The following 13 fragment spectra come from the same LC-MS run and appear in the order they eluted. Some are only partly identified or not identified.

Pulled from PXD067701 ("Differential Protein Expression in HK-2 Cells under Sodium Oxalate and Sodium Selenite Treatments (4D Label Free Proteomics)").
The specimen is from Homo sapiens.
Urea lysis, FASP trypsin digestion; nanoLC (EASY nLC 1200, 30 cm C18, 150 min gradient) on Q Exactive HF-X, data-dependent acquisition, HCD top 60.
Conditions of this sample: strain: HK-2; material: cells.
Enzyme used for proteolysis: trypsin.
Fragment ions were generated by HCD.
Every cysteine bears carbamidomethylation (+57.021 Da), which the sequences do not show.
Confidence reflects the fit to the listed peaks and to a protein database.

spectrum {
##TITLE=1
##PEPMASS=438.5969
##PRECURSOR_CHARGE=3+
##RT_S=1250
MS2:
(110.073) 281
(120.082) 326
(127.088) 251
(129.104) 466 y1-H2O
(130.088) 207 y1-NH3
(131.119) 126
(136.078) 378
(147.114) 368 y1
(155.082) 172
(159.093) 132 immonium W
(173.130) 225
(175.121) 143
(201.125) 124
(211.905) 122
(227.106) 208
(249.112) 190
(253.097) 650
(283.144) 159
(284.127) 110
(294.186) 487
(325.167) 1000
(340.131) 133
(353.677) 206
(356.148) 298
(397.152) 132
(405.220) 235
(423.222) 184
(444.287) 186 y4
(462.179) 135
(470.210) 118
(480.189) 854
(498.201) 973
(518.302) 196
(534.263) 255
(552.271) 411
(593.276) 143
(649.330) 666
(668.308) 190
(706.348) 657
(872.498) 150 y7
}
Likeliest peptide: LQTVWNKPTVK - tentative, 60%

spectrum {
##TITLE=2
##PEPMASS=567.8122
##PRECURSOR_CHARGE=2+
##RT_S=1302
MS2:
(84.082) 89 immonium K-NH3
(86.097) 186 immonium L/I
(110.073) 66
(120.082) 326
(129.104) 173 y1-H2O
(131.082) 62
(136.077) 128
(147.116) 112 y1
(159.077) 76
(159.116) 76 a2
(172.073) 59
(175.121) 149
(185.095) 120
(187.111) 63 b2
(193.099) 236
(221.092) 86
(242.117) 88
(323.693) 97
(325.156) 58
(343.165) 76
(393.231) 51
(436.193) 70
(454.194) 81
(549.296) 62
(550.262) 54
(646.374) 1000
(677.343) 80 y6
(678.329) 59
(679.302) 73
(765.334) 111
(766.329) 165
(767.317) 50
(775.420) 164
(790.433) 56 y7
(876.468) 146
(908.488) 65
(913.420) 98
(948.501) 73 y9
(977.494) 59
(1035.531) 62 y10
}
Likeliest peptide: VSSALNLDTSK - good, 85%
Modified residues: none | Error: +15.0 ppm | Intensity explained: 20% | Termini: one end was not made by the enzyme | Order not fixed by the main ion series: S3-A4, N6-S10

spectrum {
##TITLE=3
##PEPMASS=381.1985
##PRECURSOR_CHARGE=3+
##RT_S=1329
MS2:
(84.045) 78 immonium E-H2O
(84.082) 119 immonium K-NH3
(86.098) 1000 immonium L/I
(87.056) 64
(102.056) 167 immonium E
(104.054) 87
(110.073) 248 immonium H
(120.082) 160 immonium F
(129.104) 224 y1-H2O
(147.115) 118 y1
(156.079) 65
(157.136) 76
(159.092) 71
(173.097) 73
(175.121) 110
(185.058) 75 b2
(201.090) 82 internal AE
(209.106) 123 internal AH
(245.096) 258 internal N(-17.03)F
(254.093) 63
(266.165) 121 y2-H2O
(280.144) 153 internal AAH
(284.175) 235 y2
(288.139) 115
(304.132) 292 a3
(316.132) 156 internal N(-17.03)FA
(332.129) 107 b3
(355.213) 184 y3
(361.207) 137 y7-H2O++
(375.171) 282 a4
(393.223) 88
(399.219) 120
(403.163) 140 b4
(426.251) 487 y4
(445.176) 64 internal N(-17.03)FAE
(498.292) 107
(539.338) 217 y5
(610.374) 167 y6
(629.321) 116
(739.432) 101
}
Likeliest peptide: SN(-17.03)FAEALAAHK - fair, 70%

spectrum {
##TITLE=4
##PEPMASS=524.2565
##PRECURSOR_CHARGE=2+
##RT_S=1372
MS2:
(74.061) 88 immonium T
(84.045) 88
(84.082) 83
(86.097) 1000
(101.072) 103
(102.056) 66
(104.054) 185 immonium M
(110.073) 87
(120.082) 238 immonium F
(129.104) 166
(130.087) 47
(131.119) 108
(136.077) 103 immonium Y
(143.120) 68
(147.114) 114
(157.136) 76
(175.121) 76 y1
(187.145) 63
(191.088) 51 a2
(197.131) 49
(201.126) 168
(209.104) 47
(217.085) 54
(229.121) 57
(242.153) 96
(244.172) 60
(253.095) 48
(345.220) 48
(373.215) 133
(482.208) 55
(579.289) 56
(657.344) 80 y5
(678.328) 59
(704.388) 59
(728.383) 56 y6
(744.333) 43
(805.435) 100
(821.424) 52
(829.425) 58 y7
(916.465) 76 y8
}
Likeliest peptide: MSTATAFYR - good, 90%
Modified residues: none | Error: +12.3 ppm | Intensity explained: 24% | Termini: one end was not made by the enzyme | Order not fixed by the main ion series: T5-Y8

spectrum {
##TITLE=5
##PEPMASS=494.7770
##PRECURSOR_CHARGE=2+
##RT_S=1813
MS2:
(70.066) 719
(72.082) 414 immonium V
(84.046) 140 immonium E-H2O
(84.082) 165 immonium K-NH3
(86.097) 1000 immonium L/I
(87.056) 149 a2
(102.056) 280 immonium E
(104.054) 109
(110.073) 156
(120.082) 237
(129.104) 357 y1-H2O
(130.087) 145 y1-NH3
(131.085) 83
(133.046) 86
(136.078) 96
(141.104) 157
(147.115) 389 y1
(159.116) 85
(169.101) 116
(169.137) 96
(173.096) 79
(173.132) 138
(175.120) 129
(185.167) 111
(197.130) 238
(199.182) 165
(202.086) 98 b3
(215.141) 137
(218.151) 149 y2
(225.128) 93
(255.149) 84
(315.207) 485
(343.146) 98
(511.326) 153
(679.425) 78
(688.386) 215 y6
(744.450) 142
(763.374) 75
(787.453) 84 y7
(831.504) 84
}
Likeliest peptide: GGSVEDLIAK - fair, 65%

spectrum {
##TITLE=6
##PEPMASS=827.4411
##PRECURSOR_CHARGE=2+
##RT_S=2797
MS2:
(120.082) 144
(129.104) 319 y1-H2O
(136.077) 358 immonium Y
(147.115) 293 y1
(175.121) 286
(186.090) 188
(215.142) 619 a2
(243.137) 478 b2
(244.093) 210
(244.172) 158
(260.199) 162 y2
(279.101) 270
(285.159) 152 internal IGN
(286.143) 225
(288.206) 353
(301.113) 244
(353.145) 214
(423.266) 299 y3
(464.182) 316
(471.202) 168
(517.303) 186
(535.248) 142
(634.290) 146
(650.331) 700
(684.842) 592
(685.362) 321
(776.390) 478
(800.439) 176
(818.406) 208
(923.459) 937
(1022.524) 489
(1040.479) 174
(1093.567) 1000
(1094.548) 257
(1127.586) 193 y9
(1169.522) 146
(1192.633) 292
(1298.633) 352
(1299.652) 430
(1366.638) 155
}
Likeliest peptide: EIIGNGEQQYVYLK - good, 90%
Modified residues: none | Error: +16.1 ppm | Intensity explained: 22% | Termini: one end was not made by the enzyme | Order not fixed by the main ion series: E1-I2, I3-N5, G6-V11

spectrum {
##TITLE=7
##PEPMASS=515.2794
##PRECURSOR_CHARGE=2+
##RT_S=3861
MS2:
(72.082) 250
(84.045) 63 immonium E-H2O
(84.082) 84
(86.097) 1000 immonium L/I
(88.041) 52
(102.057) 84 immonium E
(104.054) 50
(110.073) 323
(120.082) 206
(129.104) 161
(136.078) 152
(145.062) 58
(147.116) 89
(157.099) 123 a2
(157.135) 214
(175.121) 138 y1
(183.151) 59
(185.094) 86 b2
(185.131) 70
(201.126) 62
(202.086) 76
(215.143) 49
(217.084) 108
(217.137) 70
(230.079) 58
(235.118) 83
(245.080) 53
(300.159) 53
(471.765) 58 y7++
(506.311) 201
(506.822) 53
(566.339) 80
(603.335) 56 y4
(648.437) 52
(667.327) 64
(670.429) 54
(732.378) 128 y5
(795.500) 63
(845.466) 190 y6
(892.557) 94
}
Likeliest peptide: SPLEEWLR - firm, 99%
Modified residues: none | Error: +14.7 ppm | Intensity explained: 39% | Termini: one end was not made by the enzyme | Order not fixed by the main ion series: E5-L7

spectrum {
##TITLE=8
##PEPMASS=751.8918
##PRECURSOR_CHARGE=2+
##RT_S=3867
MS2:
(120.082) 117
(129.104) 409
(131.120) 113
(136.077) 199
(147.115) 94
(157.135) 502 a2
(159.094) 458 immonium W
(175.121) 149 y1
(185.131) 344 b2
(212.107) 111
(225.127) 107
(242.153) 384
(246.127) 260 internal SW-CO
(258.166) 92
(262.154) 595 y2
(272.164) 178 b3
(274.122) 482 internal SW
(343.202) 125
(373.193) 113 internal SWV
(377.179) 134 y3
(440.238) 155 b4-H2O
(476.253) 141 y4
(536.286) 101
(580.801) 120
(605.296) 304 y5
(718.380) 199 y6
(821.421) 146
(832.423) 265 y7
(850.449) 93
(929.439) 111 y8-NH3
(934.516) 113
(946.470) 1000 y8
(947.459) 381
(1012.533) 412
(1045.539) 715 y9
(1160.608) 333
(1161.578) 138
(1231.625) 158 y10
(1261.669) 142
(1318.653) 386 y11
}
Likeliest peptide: AISWVNNLEVDSR - firm, 99%
Modified residues: none | Error: +11.0 ppm | Intensity explained: 64% | Termini: one end was not made by the enzyme | Order not fixed by the main ion series: A1-I2

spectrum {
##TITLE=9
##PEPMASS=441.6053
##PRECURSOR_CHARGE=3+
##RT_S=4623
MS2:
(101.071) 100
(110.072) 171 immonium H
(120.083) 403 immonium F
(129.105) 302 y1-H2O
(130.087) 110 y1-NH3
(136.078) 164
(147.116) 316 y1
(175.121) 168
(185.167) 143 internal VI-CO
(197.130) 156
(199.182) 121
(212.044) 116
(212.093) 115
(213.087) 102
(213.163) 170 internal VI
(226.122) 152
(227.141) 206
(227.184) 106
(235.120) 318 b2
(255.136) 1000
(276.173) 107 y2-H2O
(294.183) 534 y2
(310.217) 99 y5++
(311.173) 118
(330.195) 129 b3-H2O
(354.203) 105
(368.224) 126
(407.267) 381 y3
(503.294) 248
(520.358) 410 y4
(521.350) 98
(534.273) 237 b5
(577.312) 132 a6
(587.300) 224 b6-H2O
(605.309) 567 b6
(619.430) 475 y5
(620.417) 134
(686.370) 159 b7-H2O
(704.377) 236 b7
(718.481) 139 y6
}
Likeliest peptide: HPLEGAVVIIFK - firm, 99%
Modified residues: none | Error: +13.8 ppm | Intensity explained: 63% | Termini: one end was not made by the enzyme | Order not fixed by the main ion series: H1-P2, L3-G5

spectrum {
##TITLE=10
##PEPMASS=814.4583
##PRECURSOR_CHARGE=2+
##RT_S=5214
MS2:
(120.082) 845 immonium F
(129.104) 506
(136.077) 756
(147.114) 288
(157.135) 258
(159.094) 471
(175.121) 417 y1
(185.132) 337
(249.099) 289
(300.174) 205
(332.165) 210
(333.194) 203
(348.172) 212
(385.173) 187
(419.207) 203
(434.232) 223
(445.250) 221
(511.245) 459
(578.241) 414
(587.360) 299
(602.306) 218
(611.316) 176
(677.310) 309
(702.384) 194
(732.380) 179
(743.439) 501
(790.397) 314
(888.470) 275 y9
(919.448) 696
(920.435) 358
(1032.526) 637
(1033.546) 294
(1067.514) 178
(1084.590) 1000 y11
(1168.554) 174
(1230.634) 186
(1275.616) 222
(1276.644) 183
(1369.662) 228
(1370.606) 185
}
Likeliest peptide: VPSFLPVDQGGSLVGR - speculative, 15% or MSLLPRRAPPVSM(+15.99)R at M+1 - speculative, 10%
More than one peptide fits the precursor and some of the fragments.

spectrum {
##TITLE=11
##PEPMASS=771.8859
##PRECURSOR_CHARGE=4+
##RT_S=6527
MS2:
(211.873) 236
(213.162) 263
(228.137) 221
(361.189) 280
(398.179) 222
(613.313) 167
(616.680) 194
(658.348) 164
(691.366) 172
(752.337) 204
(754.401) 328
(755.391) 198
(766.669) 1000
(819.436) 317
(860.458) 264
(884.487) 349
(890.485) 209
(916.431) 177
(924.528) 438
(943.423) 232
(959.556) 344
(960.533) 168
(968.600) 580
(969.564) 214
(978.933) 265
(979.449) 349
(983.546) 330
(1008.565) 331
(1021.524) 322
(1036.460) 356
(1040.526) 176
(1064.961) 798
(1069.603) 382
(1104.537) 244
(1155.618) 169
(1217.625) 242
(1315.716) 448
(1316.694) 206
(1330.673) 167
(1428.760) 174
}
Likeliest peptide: unknown

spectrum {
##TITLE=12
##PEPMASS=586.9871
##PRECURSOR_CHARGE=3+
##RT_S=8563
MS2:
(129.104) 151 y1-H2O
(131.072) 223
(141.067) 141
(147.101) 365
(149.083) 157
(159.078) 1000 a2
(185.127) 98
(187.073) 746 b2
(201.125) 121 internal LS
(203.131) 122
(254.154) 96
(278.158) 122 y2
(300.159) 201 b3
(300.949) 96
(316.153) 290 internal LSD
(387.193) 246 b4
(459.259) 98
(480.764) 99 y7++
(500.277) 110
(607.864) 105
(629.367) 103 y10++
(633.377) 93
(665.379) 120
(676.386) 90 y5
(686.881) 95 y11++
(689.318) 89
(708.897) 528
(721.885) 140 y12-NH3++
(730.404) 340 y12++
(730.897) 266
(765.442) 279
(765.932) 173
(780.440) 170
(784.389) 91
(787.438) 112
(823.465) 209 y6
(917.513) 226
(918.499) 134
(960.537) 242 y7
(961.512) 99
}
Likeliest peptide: DALSDLALHFLNK(+43.01)MK - fair, 75%

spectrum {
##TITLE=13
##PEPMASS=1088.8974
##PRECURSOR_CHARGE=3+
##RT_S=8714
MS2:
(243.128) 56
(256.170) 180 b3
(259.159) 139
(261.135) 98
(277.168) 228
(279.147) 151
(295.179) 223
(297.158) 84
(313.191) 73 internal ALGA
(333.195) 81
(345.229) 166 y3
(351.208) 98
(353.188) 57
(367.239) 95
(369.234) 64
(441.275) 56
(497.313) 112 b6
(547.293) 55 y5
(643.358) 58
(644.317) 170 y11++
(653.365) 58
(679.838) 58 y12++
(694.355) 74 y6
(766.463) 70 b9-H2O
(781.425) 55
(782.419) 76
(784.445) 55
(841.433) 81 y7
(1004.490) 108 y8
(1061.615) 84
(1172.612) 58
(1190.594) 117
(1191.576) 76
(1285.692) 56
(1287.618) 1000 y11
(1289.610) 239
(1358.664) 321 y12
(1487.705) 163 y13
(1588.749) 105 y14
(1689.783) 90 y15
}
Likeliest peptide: ALALGASTVM(+15.99)MGSLLAATTEAPGEYFFSDGIR at M+1 - tentative, 45% or ALALGASTVMM(+15.99)GSLLAATTEAPGEYFFSDGIR at M+1 - tentative, 45%
Positional isomers that this scan does not fully resolve.